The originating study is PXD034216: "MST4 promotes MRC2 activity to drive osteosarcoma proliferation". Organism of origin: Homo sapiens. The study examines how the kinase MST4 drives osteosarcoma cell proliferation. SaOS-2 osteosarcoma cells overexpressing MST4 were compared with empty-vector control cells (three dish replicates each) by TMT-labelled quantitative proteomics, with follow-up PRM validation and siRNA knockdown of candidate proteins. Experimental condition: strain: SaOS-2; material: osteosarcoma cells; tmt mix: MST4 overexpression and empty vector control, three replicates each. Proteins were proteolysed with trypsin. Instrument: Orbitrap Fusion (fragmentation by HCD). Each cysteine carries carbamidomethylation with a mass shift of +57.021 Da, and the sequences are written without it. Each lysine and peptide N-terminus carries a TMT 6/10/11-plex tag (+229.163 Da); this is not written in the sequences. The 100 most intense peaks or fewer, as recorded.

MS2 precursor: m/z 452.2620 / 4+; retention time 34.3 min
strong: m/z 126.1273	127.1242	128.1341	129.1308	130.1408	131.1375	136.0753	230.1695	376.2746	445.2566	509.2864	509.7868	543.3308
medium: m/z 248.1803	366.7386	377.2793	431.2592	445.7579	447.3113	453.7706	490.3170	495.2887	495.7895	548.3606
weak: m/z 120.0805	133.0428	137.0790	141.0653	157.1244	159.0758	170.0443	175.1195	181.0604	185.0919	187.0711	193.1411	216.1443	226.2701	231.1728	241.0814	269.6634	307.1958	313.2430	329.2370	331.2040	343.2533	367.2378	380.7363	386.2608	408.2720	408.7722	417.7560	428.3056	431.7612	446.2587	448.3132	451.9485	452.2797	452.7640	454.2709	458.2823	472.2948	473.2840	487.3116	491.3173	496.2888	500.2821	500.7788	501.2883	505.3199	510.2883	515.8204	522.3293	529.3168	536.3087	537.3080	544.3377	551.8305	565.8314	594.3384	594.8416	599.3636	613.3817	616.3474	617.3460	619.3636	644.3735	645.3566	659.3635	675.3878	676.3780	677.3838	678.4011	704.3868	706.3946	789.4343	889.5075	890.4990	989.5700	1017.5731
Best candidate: RFQVEQIGENK, 99%
Modified residues: only the fixed ones | Formula: C74[13C]8H134N20[15N]2O23 | Theoretical neutral mass: 1805.0201 Da | Precursor mass error: -0.7 ppm | Share of listed intensity explained: 59% | Observed mass: 1805.019 Da
Marked peaks: y1+ at 376.2746, y2+ at 490.3170, y3+ at 619.3636, y4+ at 676.3780, b3++ at 331.2040, b4++ at 380.7363, b5+ at 889.5075, b5++ at 445.2566, b6+ at 1017.5731, b6++ at 509.2864, b7++ at 565.8314, b8++ at 594.3384, b3-NH3+ at 644.3735, b6-H2O++ at 500.2821, a6+ at 989.5700, F immonium at 120.0805, whole tag at 230.1695, tag reporter at 126.1273, tag reporter at 127.1242, tag reporter at 128.1341, tag reporter at 129.1308, tag reporter at 130.1408, tag reporter at 131.1375, whole tag M+1 at 231.1728, y1+ M+1 at 377.2793, b5++ M+1 at 445.7579, b5++ M+2 at 446.2587, y2+ M+1 at 491.3173, b6-H2O++ M+1 at 500.7788, b6++ M+1 at 509.7868, b6++ M+2 at 510.2883, b8++ M+1 at 594.8416, y4+ M+1 at 677.3838